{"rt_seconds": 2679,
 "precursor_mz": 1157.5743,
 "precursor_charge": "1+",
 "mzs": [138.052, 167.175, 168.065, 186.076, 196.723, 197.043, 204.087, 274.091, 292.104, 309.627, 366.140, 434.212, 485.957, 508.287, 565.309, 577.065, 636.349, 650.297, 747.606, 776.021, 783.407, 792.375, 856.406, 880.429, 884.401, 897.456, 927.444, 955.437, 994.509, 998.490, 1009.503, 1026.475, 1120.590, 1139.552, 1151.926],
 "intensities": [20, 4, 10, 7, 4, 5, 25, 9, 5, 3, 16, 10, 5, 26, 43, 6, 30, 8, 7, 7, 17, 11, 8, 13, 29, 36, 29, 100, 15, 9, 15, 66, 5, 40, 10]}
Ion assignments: 508.287 (y5); 565.309 (y6 +G); 636.349 (y7 +A); 783.407 (y8 +F); 897.456 (y9 +N); 994.509 (y10 +P); 650.297 (b6); 884.401 (b8 +PH); 955.437 (b9 +A); 1026.475 (b10 +A); 880.429 (y9-NH3); 856.406 (a8); 927.444 (a9); 998.490 (a10); 1139.552 (parent-H2O)
Candidates, best first:
1) YPNFAGPHAAL (prob. 0.99)
Modifications: none | Elemental formula: C55H76N14O14 | Calculated mass: 1156.5665 Da | Cleavages seen: 9 of 10 | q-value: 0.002 | Source protein: Eukaryotic translation initiation factor 2A (EIF2A, Q9BY44) | Position in protein: 203-213 | Order not fixed by the main ion series: P7-H8

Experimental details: Organism: Homo sapiens. Conditions of this sample: strain: C1R.B*07:02; material: B-lymphoblastoid cells; genotype: transfected with HLA-B*07:02; treatment: uninfected; extract: HLA class I peptides immunopurified with W6/32 antibody; fraction: pool 8. No digest: the peptides were measured without adding a protease. Instrument used: Q Exactive.